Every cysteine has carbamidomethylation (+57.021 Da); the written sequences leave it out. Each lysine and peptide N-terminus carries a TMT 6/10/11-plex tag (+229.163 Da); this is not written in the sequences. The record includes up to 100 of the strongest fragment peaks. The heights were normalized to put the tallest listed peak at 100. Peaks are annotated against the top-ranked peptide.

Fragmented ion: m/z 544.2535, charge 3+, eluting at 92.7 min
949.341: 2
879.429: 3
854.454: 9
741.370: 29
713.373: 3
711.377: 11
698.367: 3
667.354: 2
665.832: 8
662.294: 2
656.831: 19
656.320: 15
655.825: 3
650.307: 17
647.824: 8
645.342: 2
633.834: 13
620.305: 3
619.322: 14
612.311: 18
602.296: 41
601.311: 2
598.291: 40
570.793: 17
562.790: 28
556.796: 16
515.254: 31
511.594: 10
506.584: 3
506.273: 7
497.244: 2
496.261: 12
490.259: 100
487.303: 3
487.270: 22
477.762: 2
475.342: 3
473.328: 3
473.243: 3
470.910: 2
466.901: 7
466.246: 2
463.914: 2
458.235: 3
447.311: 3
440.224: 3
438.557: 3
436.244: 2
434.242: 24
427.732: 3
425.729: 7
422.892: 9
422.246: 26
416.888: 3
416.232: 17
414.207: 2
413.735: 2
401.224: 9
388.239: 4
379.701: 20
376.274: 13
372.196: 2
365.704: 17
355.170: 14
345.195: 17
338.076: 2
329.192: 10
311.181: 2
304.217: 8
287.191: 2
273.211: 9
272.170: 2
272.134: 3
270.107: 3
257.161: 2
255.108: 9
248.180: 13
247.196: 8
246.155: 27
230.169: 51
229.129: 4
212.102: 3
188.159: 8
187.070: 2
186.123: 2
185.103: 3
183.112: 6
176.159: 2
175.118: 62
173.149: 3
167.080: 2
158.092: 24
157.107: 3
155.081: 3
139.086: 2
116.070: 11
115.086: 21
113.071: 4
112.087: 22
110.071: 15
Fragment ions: immonium R-17 at 112.087; y1-18 at 157.107; y1-17 at 158.092; y1 at 175.118; y2-17 at 229.129; intact tag at 230.169; y2 at 246.155; y3-98 at 329.192; b1 at 345.195; b5^2 at 379.701; a2 at 388.239; AADR internal at 414.207; b2 at 416.232; b6-17^2 at 427.732; b6^2 at 436.244; y4-98 at 458.235; b3 at 487.270; precursor-98^3 at 511.594; y5-98 at 515.254; b4 at 602.296; y6-98 at 662.294; b5-17 at 741.370; b6-17 at 854.454
Suggested sequence: DAADRLM(+15.99)GET(+79.97)AR (near certain)
Monoisotopic mass: 1629.7385 Da; Error: +0.1 ppm; Bond coverage: 8 of 11; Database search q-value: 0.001; Source protein: Uncharacterized protein (CHLRE_02g095149v5, A0A2K3E1X6); Location: 192-203; Species: Chlamydomonas reinhardtii; Neutral mass: 1629.739 Da; Residues whose order the peaks leave open: M7-T10

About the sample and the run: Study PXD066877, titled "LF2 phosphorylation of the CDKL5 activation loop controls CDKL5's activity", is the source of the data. The sample material stems from Chlamydomonas reinhardtii. Recorded for this sample: method: TMT 6-plex, Q Exactive Plus. The enzyme used for digestion was trypsin. Which fragmentation method? HCD.